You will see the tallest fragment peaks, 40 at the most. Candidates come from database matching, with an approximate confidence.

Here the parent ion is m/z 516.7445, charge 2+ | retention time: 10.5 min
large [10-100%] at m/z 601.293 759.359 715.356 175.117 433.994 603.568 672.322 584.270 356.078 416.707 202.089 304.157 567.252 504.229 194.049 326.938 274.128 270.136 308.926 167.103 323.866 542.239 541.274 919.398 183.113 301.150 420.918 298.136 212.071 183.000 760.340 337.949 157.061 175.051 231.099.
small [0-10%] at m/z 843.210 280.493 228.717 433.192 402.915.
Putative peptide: LC(+57.02)SAPAEER - confident
Modifications: carbamidomethylation on C2; Molecular formula: C41H69N13O16S; Error: +3.7 ppm; Share of listed intensity explained: 44%; Cleavages seen: 8 of 8; Protein's organism: Gallus gallus; Neutral mass: 1031.474 Da; Order not shown by the fragments: none
Assigned peaks: 175.117 [y1]; 274.128 [b2]; 298.136 [internal-PAE]; 301.150 [y5++]; 304.157 [y2]; 433.192 [y3]; 504.229 [y4]; 584.270 [y5-NH3]; 601.293 [y5]; 672.322 [y6]; 759.359 [y7]; 919.398 [y8]

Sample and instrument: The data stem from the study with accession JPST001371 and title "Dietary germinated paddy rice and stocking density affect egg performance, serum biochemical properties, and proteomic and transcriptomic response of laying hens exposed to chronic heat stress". Material from Gallus gallus was analysed. Sample details: strain: Hy-line Brown; material: serum; heat stress: chronic cyclic 27-35 °C; method: nanoLC-MS/MS Q-TOF positive mode. Digestion of the proteins employed trypsin.